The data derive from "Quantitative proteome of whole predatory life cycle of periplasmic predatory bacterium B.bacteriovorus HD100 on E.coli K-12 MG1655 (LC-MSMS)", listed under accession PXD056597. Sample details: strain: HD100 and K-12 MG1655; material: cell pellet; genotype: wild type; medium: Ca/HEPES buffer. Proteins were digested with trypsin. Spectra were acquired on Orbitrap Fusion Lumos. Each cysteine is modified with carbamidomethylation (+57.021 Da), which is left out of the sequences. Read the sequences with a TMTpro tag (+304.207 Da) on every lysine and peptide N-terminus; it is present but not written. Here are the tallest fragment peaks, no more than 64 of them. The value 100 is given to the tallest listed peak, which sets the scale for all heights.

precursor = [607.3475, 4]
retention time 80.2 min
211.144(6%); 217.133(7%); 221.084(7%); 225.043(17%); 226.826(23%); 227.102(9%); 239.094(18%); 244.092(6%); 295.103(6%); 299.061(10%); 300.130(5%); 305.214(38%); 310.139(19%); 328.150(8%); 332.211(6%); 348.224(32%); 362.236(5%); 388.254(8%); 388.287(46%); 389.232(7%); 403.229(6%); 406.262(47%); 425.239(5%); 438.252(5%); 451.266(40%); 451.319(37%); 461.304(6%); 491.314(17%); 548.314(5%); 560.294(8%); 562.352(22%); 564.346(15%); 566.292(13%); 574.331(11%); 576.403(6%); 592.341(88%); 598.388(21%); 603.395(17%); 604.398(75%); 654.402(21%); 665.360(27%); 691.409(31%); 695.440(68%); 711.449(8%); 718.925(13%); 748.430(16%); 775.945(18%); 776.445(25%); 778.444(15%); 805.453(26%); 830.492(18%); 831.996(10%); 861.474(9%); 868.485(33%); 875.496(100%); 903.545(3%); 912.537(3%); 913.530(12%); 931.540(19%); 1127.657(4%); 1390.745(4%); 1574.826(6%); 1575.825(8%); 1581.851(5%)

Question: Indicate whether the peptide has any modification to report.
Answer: Modifications to report: none.

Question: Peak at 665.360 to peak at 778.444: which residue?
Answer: The match is leucine or isoleucine (L/I): gap 113.084, residue mass 113.084.

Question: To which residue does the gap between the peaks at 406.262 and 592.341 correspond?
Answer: The spacing of 186.079 matches tryptophan (W), whose residue mass is 186.079.

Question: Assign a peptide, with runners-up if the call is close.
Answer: {"TWVGGANEKPLVDYLR": "99%"}

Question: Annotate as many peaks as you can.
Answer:
m/z 211.144: internal PL
m/z 244.092: internal NE
m/z 300.130: internal GGAN
m/z 305.214: whole tag
m/z 406.262: b1
m/z 425.239: internal PLVD
m/z 438.252: y7^2
m/z 451.266: y3
m/z 562.352: internal EK
m/z 564.346: a2
m/z 566.292: y4
m/z 574.331: b2-H2O
m/z 592.341: b2
m/z 654.402: y8^2
m/z 665.360: y5
m/z 691.409: b3
m/z 718.925: y9^2
m/z 748.430: b4
m/z 775.945: y10^2
m/z 776.445: b9^2
m/z 778.444: y6
m/z 805.453: b5
m/z 868.485: y13^2
m/z 875.496: y7